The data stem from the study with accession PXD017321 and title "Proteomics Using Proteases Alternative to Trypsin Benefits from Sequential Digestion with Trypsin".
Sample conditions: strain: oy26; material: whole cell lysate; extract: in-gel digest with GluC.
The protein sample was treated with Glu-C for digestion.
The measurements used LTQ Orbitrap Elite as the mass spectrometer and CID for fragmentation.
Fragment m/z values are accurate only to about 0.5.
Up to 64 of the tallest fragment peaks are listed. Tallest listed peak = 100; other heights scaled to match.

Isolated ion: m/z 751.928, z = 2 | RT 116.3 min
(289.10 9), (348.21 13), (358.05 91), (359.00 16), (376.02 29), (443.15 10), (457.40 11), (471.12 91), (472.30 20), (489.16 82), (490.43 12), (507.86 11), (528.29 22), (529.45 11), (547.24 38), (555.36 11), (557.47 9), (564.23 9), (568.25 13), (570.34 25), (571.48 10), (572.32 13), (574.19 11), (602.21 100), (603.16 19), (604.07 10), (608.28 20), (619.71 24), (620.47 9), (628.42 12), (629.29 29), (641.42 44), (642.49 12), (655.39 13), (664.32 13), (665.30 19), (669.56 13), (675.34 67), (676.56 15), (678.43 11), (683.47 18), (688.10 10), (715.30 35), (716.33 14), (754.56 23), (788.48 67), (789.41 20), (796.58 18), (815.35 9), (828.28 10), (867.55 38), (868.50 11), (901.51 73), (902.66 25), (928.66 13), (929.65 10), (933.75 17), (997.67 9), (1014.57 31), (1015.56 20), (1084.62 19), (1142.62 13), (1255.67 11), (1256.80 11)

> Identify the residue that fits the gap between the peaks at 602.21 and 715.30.
Difference 113.09, in line with leucine or isoleucine (L/I) (residue mass 113.08).

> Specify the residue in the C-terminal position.
Glutamate (E)

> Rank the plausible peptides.
[Acetyl]-MDSLLLLKKSIAE, 99%

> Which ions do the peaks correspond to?
289.10 is b2, 358.05 is b3-H2O, 359.00 is b3-H2O isotope, 376.02 is b3, 471.12 is b4-H2O, 472.30 is b4-H2O isotope, 489.16 is b4, 507.86 is y9++, 547.24 is y5, 574.19 is a5, 602.21 is b5, 603.16 is b5 isotope, 665.30 is y12++, 675.34 is y6, 715.30 is b6, 716.33 is b6 isotope, 788.48 is y7, 789.41 is y7 isotope, 828.28 is b7, 901.51 is y8, 902.66 is y8 isotope, 1014.57 is y9, 1015.56 is y9 isotope, 1084.62 is b9

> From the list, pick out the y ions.
y5, y6, y7, y8, y9 and y12.

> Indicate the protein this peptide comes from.
Cell division control protein 73 (cdc73, Q9UUE7), residues 1 to 13.

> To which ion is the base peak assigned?
The m/z 602.21 peak is b5, meaning the first 5 residues (MDSLL), charge 1+.

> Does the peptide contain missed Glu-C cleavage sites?
The peptide contains none.